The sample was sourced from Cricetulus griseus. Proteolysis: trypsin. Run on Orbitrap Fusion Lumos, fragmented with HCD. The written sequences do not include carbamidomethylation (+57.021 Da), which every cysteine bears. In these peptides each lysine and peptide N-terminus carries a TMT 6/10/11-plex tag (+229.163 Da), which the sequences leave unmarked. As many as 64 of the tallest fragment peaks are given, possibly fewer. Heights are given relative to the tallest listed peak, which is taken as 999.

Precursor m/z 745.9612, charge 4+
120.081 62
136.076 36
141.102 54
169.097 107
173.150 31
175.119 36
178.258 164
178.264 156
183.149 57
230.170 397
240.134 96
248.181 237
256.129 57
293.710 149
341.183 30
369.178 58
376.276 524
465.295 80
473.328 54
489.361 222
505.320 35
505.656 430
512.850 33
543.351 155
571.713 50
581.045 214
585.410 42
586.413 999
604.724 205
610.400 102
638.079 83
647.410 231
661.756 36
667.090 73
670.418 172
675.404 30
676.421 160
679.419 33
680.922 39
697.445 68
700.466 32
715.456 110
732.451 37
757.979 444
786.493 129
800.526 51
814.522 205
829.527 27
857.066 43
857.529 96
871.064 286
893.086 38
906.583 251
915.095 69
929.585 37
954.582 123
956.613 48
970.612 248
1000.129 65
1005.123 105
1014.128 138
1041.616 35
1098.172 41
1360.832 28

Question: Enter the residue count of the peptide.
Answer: A total of 19 residues.

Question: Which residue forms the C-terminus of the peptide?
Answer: Lysine [K].

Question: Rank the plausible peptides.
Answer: KVNEIKDILAQSPAAEPLK [very high]

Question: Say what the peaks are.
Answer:
376.276: y1 +K
489.361: y2 +L
586.413: y3 +P
293.710: y3^2
715.456: y4 +E
786.493: y5 +A
857.529: y6 +A
954.582: y7 +P
1041.616: y8 +S
929.585: b4
465.295: b4^2
700.466: b6^2 +IK
757.979: b7^2 +D
505.656: b7^3
814.522: b8^2 +I
543.351: b8^3
871.064: b9^2 +L
581.045: b9^3
906.583: b10^2 +A
604.724: b10^3
970.612: b11^2 +Q
647.410: b11^3
1014.128: b12^2 +S
676.421: b12^3
1098.172: b14^2 +PA
732.451: b14^3
697.445: y4-H2O
1005.123: b12-H2O^2
141.102: int. PA-CO
169.097: int. PA
240.134: int. PAA
256.129: int. SPA
369.178: int. PAAE
230.170: tag ion